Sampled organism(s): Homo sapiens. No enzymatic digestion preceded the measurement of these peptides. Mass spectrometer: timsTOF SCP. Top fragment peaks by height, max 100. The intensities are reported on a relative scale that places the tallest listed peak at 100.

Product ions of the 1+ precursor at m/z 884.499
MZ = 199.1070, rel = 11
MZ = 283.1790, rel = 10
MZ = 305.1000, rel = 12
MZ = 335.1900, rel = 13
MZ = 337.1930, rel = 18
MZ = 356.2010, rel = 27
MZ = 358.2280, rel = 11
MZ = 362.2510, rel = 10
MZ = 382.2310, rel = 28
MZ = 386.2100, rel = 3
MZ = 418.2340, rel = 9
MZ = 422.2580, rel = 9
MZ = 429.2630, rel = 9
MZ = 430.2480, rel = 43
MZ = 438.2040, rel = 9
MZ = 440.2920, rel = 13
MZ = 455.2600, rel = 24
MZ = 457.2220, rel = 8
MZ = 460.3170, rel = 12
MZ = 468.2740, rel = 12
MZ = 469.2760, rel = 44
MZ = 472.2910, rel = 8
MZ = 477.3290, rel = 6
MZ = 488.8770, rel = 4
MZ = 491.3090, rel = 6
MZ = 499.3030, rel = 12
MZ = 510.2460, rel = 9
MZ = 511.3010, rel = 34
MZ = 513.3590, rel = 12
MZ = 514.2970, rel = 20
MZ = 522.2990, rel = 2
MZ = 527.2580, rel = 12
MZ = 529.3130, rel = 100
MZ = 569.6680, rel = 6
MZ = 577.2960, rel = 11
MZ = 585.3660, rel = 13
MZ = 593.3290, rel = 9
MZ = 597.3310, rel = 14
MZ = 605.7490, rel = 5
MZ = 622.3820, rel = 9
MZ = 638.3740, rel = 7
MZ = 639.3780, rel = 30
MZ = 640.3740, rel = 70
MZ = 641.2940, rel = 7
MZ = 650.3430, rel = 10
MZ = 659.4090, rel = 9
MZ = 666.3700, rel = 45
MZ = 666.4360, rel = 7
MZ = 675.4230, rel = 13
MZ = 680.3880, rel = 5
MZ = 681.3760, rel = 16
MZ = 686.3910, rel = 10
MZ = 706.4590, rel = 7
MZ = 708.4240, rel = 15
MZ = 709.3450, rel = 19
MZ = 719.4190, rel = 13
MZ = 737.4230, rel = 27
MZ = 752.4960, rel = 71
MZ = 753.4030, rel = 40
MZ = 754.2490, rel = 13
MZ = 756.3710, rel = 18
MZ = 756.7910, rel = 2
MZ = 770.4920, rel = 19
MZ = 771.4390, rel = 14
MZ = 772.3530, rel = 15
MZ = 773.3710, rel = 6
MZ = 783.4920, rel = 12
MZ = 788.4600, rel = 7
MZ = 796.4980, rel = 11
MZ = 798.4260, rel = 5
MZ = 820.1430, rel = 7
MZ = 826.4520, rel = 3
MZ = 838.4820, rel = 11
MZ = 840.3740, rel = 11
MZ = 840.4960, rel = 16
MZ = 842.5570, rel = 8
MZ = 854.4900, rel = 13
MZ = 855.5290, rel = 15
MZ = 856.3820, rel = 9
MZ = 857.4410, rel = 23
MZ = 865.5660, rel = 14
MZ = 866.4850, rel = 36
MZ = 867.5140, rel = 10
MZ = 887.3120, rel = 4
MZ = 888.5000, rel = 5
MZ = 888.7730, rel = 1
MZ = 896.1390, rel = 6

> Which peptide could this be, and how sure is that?
FPGKVHSL (near certain)

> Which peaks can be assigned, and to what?
y4+ 455.26; y6+ 640.37; y7+ 737.42; b4+ 430.25; b5+ 529.31; b6+ 666.37; b7+ 753.40; y7-H2O+ 719.42; b5-H2O+ 511.30; a6+ 638.37; parent-H2O+ 866.49; internal-PGK 283.18

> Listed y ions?
y4, y6 and y7.

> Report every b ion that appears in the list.
b4, b5, b6 and b7.

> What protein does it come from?
tRNA (34-2'-O)-methyltransferase regulator WDR6 (WDR6, Q9NNW5), residues 434 to 441.

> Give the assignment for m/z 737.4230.
Ion y7+ is the peak at m/z 737.4230: the last 7 residues (PGKVHSL), charge 1+.